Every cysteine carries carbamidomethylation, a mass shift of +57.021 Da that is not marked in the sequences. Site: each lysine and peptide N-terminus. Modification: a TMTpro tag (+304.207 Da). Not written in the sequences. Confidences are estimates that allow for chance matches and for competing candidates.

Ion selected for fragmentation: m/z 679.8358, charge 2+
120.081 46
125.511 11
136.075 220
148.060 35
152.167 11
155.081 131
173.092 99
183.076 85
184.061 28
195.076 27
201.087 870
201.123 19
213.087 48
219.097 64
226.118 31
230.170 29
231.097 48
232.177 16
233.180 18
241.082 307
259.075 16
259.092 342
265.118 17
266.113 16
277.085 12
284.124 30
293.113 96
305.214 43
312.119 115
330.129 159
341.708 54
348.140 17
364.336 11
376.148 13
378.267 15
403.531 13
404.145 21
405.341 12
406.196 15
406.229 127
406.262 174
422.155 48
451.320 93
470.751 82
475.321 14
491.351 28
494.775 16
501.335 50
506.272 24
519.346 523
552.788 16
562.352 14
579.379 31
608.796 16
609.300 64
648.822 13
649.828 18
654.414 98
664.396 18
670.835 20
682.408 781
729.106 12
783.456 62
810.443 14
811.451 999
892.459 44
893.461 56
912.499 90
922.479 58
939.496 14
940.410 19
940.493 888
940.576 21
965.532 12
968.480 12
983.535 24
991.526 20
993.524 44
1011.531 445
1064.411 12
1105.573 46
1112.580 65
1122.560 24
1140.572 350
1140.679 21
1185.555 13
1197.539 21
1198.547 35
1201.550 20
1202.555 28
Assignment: TLYEEAEEA (almost certain)
Modifications: only the fixed ones
Share of listed intensity explained: 79%
Bonds covered: 7 of 8
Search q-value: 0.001
Protein match: Neurochondrin (Ncdn, Q9Z0E0)
Residues: 427-435
Protein's organism: Mus musculus
Neutral mass: 1357.657 Da
Residues whose order the peaks leave open: E8-A9
Interpreted peaks: 219.10 (y2), 348.14 (y3), 406.26 (b1), 519.35 (b2), 682.41 (b3), 811.45 (b4), 940.49 (b5), 1011.53 (b6), 1140.57 (b7), 201.09 (y2-H2O), 330.13 (y3-H2O), 501.34 (b2-H2O), 664.40 (b3-H2O), 922.48 (b5-H2O), 993.52 (b6-H2O), 1122.56 (b7-H2O), 378.27 (a1), 491.35 (a2), 654.41 (a3), 783.46 (a4), 912.50 (a5), 983.54 (a6), 1112.58 (a7), 670.84 (precursor-H2O 2+), 231.10 (int EE-CO), 241.08 (int EE-H2O), 259.09 (int EE), 265.12 (int YE-CO), 293.11 (int YE), 404.15 (int YEE-H2O), 406.20 (int LYE), 422.16 (int YEE), 136.08 (immonium Y), 305.21 (tag ion)

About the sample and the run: The sample under study is from Mus musculus. Experimental condition: extract: streptavidin-enriched biotinylated proteins; fraction: fraction 1. The proteins were cleaved with trypsin. Fragmentation technique: HCD.